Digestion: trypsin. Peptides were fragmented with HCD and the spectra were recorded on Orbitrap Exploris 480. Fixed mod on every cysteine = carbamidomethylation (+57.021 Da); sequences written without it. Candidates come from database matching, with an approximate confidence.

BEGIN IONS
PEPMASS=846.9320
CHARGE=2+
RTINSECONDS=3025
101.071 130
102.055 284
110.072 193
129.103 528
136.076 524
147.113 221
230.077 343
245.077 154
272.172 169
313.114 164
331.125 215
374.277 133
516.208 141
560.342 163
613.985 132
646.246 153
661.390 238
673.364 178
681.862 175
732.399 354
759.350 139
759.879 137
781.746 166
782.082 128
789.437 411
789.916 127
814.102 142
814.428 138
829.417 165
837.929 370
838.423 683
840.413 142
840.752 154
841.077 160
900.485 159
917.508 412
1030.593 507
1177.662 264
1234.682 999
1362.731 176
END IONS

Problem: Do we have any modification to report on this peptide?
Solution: The answer is no.

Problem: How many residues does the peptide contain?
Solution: Its length is 15 residues.

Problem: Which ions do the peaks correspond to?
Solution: 147.113 (y1+), 374.277 (y3+), 560.342 (y5+), 661.390 (y6+), 917.508 (y8+), 1030.593 (y9+), 1177.662 (y10+), 1234.682 (y11+), 1362.731 (y12+), 732.399 (y13++), 230.077 (b2+), 331.125 (b3+), 516.208 (b5+), 129.103 (y1-H2O+), 900.485 (y8-NH3+), 673.364 (y12-NH3++), 313.114 (b3-H2O+), 646.246 (b6-NH3+), 837.929 (precursor-H2O++), 838.423 (precursor-NH3++), 101.071 (imm(Q)), 102.055 (imm(E))

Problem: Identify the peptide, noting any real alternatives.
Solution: DNTQGFLQQTGEKVK
Assignment confidence: high, 99%

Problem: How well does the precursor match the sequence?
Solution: Theoretical m/z = 846.9312, thus error = +0.9 ppm.

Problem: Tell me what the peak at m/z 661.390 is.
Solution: The peak at m/z 661.390 belongs to y6+, i.e. the last 6 residues (TGEKVK), charge 1+.

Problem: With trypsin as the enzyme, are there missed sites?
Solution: 1: after K13.

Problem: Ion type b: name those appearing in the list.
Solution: b2, b3 and b5.